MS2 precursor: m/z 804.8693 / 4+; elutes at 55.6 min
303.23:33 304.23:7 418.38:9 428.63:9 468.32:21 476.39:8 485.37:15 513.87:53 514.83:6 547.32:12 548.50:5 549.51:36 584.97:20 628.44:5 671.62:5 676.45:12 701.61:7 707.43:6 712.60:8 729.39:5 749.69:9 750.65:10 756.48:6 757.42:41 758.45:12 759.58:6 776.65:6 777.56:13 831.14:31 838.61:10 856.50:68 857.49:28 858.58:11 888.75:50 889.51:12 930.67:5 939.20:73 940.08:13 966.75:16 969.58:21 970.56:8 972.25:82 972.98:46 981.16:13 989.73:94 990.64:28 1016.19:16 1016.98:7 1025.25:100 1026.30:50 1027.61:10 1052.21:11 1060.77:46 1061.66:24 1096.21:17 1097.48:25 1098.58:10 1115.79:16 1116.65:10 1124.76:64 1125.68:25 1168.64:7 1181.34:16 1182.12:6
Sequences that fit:
#1 [iTRAQ8plex]-YC[Carbamidomethyl]EVLGAAATTDYNNNHEGREEDQR: almost certain
Modifications: an iTRAQ 8-plex tag on the N-terminus and carbamidomethylation on C2; Molecular formula: C125[13C]7H202N41[15N]O50S; Error: +0.0 ppm; Intensity explained: 68%; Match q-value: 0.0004; Residues whose order the peaks leave open: N14-R20, Q24-R25
Peaks accounted for: y2 +QR 303.23, y3 +D 418.38, y4 +E 547.32, y5 +E 676.45, y12 2+ 749.69, y13 2+ +Y 831.14, y14 2+ +D 888.75, y15 2+ +T 939.20, y16 2+ +T 989.73, y17 2+ +A 1025.25, y18 2+ +A 1060.77, y18 3+ 707.43, y19 2+ +A 1096.21, y20 2+ +G 1124.76, y21 2+ +L 1181.34, b1 +[iTRAQ8plex]-Y 468.32, b2 +C[Carbamidomethyl] 628.44, b3 +E 757.42, b4 +V 856.50, b5 +L 969.58, b7 +GA 1097.48, b7 2+ 549.51, b8 +A 1168.64, b8 2+ 584.97, b23 3+ 972.25, y17-H2O 2+ 1016.19, a3 729.39, y4 iso1 548.50, b3 iso1 758.45, b4 iso1 857.49, b5 iso1 970.56, b7 iso1 1098.58

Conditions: Biological source: Rattus rattus. Conditions of this sample: material: INS-1E insulinoma cells; strain: INS-1E. The digestion used trypsin. Fragmentation was carried out by CID, with LTQ Orbitrap Velos as the instrument. Fragments were measured at unit resolution, so match them within 0.5 m/z.